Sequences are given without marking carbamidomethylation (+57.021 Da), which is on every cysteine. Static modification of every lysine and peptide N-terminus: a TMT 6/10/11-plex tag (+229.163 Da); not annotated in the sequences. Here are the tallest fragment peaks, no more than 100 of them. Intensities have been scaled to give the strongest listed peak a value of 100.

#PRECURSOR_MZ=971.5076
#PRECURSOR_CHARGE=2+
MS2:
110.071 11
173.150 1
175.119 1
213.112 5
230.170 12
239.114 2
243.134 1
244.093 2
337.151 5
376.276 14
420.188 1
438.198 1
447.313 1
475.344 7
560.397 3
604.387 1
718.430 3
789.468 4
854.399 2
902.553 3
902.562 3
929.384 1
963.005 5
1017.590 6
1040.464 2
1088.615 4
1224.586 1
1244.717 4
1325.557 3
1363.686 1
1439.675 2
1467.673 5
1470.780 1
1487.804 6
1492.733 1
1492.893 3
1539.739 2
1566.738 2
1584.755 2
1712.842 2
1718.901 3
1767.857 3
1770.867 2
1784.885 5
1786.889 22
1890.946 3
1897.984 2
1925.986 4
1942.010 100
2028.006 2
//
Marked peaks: y1 +K 376.276 | y3 +LD 604.387 | y4 +N 718.430 | y5 +A 789.468 | y6 +L 902.553 | b7 1040.464 | b9 +LA 1224.586 | b12 +NLD 1566.738 | parent 1942.010 | cleaved tag 230.170
Possible peptides: {"QVCSGEQLANLDK with a sodium ion in place of a proton (+21.982 Da); the site is not settled": "40%"}
Measured neutral mass: 1941.001 Da

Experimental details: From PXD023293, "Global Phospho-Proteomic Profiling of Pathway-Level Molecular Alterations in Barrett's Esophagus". Material from Homo sapiens was analysed. Recorded for this sample: material: esophageal biopsy; multiplexed: Barrett's esophagus, paired adjacent normal and non-Barrett's control biopsies. The proteins underwent trypsin digestion. The experiment used Q Exactive HF-X as its mass spectrometer. These are deconvoluted peaks, so an ion of higher charge, the precursor included, can appear at its 1+ m/z.